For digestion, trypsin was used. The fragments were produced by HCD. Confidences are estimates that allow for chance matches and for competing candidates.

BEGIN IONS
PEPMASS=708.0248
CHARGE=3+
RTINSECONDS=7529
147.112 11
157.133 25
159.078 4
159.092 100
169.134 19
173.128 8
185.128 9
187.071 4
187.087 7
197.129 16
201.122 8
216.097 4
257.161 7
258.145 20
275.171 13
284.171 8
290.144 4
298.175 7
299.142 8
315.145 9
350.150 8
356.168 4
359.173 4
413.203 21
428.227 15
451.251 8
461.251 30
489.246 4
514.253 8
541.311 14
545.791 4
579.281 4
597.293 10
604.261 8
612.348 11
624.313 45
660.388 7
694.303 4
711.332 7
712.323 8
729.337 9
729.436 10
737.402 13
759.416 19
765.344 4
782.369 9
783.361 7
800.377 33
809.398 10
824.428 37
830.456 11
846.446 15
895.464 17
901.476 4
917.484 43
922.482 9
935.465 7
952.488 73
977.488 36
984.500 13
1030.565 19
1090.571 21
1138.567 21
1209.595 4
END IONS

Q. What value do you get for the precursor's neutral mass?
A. The calculation (m/z − 1.00728) × 3 returns 2121.053 Da.

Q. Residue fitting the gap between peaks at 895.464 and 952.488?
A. The gap is 57.024, which matches glycine (G), residue mass 57.021.

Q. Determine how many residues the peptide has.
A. The peptide is 19 residues long.

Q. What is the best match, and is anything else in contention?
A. ALPVTDTTNAWGASIYWQK (confident)

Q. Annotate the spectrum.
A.
  159.092 immonium W
  952.488 y8
  624.313 y4
  824.428 y6
  461.251 y3
  157.133 a2
  413.203 PVTD internal
  1138.567 y9
  258.145 y2-NH3
  169.134 PV-CO internal
  895.464 y7
  197.129 PV internal
  984.500 b10
  275.171 y2
  737.402 y5
  147.112 y1
  315.145 WQ internal
  185.128 b2
  173.128 VT-CO internal
  350.150 YW internal
  201.122 VT internal
  514.253 PVTDT internal
  257.161 y2-H2O
  935.465 y8-NH3
  298.175 PVT internal
  1209.595 y10
  216.097 TN internal
  159.078 AS internal

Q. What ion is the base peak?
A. m/z 159.092, ion immonium W, the immonium ion of tryptophan.

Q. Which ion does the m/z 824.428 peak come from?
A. Peak m/z 824.428 -> y6: the last 6 residues (SIYWQK), charge 1+.